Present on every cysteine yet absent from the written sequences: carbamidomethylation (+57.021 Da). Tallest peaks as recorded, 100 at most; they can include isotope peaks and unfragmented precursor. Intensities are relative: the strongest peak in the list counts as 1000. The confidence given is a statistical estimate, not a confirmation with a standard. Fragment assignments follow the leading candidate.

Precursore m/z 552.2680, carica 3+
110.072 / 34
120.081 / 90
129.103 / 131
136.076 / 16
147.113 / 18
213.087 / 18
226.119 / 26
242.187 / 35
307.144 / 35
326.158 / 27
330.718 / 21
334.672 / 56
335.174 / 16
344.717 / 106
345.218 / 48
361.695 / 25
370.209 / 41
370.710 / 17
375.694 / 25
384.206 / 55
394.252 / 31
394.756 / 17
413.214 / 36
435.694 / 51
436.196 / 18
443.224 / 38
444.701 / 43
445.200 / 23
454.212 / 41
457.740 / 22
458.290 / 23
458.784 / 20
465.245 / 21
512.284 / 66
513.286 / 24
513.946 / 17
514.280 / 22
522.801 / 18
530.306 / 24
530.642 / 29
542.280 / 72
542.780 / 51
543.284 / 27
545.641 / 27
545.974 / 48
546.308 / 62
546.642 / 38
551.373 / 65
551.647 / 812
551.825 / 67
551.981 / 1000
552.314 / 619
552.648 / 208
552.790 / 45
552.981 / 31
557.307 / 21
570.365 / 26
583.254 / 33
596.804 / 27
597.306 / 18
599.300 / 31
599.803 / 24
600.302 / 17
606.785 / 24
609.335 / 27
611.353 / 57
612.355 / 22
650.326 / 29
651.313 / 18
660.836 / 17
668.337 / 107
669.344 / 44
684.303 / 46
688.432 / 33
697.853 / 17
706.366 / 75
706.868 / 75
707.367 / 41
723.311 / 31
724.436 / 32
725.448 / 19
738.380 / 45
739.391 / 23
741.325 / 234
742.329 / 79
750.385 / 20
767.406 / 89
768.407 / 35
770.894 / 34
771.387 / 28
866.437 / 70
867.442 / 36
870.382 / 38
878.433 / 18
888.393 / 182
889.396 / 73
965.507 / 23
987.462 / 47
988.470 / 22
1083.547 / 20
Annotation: 147.113 = y1 +K, 307.144 = y2 +C, 454.212 = y3 +F, 583.254 = y4 +E, 684.303 = y5 +T, 741.325 = y6 +G, 888.393 = y7 +F, 444.701 = y7^2, 987.462 = y8 +V, 606.785 = y10^2 +PQ, 443.224 = b4, 668.337 = b6 +PQ, 334.672 = b6^2, 767.406 = b7 +V, 384.206 = b7^2, 457.740 = b8^2 +F, 129.103 = y1-H2O, 723.311 = y6-H2O, 870.382 = y7-H2O, 435.694 = y7-H2O^2, 650.326 = b6-H2O, 651.313 = b6-NH3, 326.158 = b6-NH3^2, 750.385 = b7-NH3, 375.694 = b7-NH3^2, 226.119 = int(PQ), 120.081 = immonium F, 335.174 = b6^2 iso1, 436.196 = y7-H2O^2 iso1, 445.200 = y7^2 iso1, 669.344 = b6 iso1, 742.329 = y6 iso1, 768.407 = b7 iso1, 889.396 = y7 iso1, 988.470 = y8 iso1
ID: GKQEPQVFGTEFCK
Confidence: 99%
Not ruled out: none in contention
Formula: C73H111N19O23S
Calculated monoisotopic mass: 1653.7821 Da
Explained intensity: 28%
Backbone bonds with an ion: 9 of 13
Precursor neutral mass: 1653.782 Da
Probably mixed in: RLLPAHVQESVTFR [z=3] - 609.335 = y5, 738.380 = y6, 866.437 = y7, 965.507 = y8

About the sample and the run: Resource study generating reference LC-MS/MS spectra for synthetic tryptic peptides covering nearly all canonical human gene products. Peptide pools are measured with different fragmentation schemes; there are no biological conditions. Sample conditions: run type: standard. The fragmentation method was HCD. Source: synthetic peptides.